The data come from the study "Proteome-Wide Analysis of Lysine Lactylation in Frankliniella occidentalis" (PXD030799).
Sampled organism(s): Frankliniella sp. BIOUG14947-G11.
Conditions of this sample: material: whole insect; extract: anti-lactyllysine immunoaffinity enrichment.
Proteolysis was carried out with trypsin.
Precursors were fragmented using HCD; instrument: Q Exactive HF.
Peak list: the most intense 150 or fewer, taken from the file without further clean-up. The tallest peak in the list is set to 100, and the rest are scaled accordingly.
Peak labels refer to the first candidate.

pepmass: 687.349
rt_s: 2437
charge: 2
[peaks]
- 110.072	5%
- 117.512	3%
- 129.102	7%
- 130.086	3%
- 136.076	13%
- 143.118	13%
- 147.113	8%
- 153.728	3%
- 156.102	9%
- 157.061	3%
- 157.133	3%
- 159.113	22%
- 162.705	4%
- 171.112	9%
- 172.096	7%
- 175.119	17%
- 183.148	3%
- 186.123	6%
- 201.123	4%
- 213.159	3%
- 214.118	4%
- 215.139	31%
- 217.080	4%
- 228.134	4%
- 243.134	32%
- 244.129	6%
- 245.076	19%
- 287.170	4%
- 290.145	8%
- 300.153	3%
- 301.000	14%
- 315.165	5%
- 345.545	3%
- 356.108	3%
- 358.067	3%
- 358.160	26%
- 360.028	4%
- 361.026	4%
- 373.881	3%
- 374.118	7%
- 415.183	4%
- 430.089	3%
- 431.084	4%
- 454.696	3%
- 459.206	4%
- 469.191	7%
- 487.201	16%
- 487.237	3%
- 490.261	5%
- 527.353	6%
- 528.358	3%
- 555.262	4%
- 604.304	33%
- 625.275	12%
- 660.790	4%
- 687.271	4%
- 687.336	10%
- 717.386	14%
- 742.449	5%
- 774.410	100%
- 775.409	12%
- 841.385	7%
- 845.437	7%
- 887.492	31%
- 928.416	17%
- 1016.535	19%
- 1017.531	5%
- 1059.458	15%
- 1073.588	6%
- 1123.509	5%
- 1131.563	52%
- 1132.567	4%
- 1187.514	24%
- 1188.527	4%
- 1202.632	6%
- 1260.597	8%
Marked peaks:
- y1 +R, 175.119
- y2 +D, 290.145
- y3 +K[+72.0211], 490.261
- y4 +N, 604.304
- y5 +I, 717.386
- y6 +G, 774.410
- y7 +L, 887.492
- y8 +E, 1016.535
- y9 +D, 1131.563
- y10 +E, 1260.597
- b2 +LE, 243.134
- b3 +D, 358.160
- b4 +E, 487.201
- b4-H2O, 469.191
- a2, 215.139
- a4, 459.206
- int. LG-CO, 143.118
- int. LG, 171.112
- int. ED-CO, 217.080
- int. IN, 228.134
- int. ED, 245.076
- int. NK[+72.0211]-CO, 287.170
- int. ELG, 300.153
- int. NK[+72.0211], 315.165
- int. EDE-H2O, 356.108
- int. EDE, 374.118
- int. DELG, 415.183
- y6 13C, 775.409
- y8 13C, 1017.531
- y9 13C, 1132.567
Possible sequences:
#1 LEDELGINK[+72.0211]DR - 0.90
Mods: lactylation on K9 | Theoretical neutral mass: 1372.6834 Da | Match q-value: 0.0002 | Neutral mass: 1372.683 Da | Stretches of unproven order: none